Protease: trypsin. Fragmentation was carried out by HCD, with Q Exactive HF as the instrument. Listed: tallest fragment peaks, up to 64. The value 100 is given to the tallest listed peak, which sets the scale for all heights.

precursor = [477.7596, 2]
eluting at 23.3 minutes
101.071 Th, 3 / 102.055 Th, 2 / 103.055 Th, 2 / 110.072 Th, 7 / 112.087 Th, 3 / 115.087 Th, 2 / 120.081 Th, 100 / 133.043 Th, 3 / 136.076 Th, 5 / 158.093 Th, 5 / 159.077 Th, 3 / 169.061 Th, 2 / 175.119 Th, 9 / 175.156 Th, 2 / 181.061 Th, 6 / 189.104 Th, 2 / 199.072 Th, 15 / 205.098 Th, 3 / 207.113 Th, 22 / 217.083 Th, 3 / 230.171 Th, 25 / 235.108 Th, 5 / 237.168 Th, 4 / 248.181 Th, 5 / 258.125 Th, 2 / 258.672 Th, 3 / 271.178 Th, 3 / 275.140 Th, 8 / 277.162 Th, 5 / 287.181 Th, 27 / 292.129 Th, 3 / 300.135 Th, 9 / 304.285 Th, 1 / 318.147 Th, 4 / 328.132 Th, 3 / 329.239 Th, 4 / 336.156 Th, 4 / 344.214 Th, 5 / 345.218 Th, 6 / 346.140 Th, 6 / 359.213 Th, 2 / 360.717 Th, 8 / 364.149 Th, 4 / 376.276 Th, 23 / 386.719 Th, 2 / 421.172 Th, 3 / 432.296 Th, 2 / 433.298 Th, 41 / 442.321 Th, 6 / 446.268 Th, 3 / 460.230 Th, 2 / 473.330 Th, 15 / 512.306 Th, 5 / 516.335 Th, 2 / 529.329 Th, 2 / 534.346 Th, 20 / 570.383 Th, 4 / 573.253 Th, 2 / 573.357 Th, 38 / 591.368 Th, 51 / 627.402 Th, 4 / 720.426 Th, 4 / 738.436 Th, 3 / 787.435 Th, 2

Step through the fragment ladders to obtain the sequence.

The neutral mass is 953.505 Da for the 2+ precursor at m/z 477.7596.

y series, C-terminal residue first, counted from water plus a proton (19.018):
y1 376.276: +357.258 = K(+229.16)
y2 433.298: +57.022 = G
y3 534.346: +101.048 = T
y4 591.368: +57.022 = G
y5 738.436: +147.068 = F
Remainder from the last y ion to MH+: 216.08 = a gap consistent with D + T, or E + S

Stepping through the b ions from the N-terminus, beginning from a proton (1.007):
b2 217.083: +216.076 = a gap consistent with D + T, or E + S
b3 364.149: +147.066 = F
b4 421.172: +57.023 = G
Subtract the last b ion from the whole peptide (MH+, less water): 515.33 = an unread stretch

Sequence with mass gaps: [216.076 Da]FGTGK[TMT6plex].

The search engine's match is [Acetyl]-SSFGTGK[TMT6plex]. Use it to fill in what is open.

- [Acetyl]-SS: calculated 216.075, observed 216.076
Its calculated mass is 953.502 Da, and the precursor gives 953.505.

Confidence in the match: high
Peak identities:
- 376.276: y1+
- 433.298: y2+
- 534.346: y3+
- 591.368: y4+
- 738.436: y5+
- 217.083: b2+
- 364.149: b3+
- 421.172: b4+
- 516.335: y3-H2O+
- 573.357: y4-H2O+
- 287.181: y4-H2O++
- 720.426: y5-H2O+
- 360.717: y5-H2O++
- 199.072: b2-H2O+
- 346.140: b3-H2O+
- 102.055: a1+
- 336.156: a3+
- 159.077: GT internal
- 205.098: FG internal
- 207.113: SF-CO internal
- 235.108: SF internal
- 292.129: SFG internal
- 120.081: immonium F
- 230.171: intact tag